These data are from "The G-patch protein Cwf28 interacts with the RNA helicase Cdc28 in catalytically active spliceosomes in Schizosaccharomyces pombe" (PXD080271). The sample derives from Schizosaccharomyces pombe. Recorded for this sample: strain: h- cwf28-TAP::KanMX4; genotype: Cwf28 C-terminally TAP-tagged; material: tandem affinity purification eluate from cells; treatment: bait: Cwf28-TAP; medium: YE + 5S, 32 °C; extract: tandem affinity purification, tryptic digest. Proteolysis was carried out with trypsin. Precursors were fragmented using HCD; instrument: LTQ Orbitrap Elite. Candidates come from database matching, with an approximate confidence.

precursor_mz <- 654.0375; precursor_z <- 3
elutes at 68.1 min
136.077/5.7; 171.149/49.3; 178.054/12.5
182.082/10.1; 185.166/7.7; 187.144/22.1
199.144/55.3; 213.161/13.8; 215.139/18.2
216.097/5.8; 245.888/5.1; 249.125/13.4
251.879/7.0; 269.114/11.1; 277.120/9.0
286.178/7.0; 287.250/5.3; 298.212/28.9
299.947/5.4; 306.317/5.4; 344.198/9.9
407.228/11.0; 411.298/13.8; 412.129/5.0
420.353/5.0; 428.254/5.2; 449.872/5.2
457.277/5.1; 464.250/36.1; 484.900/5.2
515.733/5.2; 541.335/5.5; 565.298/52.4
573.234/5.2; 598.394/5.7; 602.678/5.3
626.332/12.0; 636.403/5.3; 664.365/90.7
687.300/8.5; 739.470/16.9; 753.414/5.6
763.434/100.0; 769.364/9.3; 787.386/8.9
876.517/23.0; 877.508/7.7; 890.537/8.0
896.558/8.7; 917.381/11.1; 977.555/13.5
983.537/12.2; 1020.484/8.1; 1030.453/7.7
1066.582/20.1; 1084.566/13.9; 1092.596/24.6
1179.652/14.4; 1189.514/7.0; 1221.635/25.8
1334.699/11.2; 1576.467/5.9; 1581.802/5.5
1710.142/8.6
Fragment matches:
- Y immonium, 136.077
- a2, 171.149
- int(VL-CO), 185.166
- int(TL-CO), 187.144
- b2, 199.144
- int(VL), 213.161
- int(TL), 215.139
- int(SQ), 216.097
- b3, 298.212
- y3, 407.228
- b4, 411.298
- y4, 464.250
- y5, 565.298
- y6, 664.365
- b7, 739.470
- y7, 763.434
- y8, 876.517
- b9, 983.537
- b10-H2O, 1066.582
- y10, 1092.596
- b11-H2O, 1179.652
- y11, 1221.635
Sequence: VVVLSQLEDTLVVTGPYK, 0.99
Modifications: none | Calculated monoisotopic mass: 1959.0928 Da | Mass error: -1.1 ppm | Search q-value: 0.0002 | Species: Schizosaccharomyces pombe | Observed mass: 1959.091 Da